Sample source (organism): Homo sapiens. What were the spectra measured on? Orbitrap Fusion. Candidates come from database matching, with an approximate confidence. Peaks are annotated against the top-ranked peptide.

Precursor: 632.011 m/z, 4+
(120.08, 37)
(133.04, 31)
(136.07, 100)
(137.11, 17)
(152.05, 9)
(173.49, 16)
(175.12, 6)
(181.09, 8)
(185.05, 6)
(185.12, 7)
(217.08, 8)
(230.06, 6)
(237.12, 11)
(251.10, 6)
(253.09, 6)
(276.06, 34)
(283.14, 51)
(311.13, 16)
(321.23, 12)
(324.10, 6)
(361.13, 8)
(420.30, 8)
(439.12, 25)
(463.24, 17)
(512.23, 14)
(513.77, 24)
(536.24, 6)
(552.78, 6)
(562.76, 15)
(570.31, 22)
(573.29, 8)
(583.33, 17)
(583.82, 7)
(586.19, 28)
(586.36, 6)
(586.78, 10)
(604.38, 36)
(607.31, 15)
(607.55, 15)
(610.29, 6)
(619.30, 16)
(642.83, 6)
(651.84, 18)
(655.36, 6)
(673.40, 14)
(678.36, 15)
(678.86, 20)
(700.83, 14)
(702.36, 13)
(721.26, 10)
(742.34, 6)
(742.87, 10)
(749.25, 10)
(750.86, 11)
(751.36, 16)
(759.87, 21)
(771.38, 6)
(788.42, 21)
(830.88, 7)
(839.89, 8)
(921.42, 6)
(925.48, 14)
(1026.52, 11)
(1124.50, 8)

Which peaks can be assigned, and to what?
321.23,y2
420.30,y3
604.38,y5
771.38,y6
512.23,y8++
1124.50,y9
562.76,y9++
619.30,y10++
700.83,y11++
751.36,y12++
311.13,b2
586.19,b4
749.25,b5
137.11,y1-H2O
586.36,y5-H2O
673.40,y6-H3PO4
788.42,y7-H3PO4
925.48,y8-H3PO4
463.24,y8-H3PO4++
1026.52,y9-H3PO4
513.77,y9-H3PO4++
570.31,y10-H3PO4++
651.84,y11-H3PO4++
702.36,y12-H3PO4++
742.34,y12-H2O++
759.87,y13-H3PO4++
839.89,y14-H3PO4++
921.42,y15-H3PO4++
283.14,a2
721.26,a5
217.08,internal-DT
253.09,internal-HD
276.06,internal-C(cam)D
324.10,internal-YC(cam)
439.12,internal-YC(cam)D
120.08,immonium F
133.04,immonium C(cam)
136.07,immonium Y

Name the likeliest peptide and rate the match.
FYC(cam)DYC(cam)DTYLTHDS(ph)PSVR(+10)K(+8)
Conf.: 0.98
Next best: none

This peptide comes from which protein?
U1 small nuclear ribonucleoprotein C (SNRPC, P09234), residues 4 to 22.